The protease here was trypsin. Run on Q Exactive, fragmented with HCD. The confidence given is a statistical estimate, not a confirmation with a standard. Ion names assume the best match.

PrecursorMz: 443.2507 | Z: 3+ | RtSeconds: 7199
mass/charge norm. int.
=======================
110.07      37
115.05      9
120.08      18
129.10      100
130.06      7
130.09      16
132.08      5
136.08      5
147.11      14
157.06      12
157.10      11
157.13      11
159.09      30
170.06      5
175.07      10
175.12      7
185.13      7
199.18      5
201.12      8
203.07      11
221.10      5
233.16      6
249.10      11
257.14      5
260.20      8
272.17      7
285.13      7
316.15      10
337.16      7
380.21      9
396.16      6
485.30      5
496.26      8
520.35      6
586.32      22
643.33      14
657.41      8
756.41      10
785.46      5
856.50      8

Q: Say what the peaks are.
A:
| m/z | ion |
|---|---|
| 129.10 | a2 |
| 110.07 | immonium H |
| 586.32 | y10^2 |
| 120.08 | immonium F |
| 130.09 | y1-NH3 |
| 147.11 | y1 |
| 203.07 | internal-SD |
| 157.13 | internal-LA-CO |
| 157.10 | b2 |
| 175.07 | internal-SD-CO |
| 316.15 | internal-SDL |
| 856.50 | y7 |
| 260.20 | y2 |
| 657.41 | y5 |
| 285.13 | internal-HF |
| 185.13 | internal-LA |
| 337.16 | internal-AQH |
| 520.35 | y4 |
| 485.30 | y8^2 |
| 785.46 | y6 |
| 257.14 | internal-HF-CO |

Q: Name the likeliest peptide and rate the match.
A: GVSDLAQHFLLK
Match confidence: high, 99%
Other possibilities: none close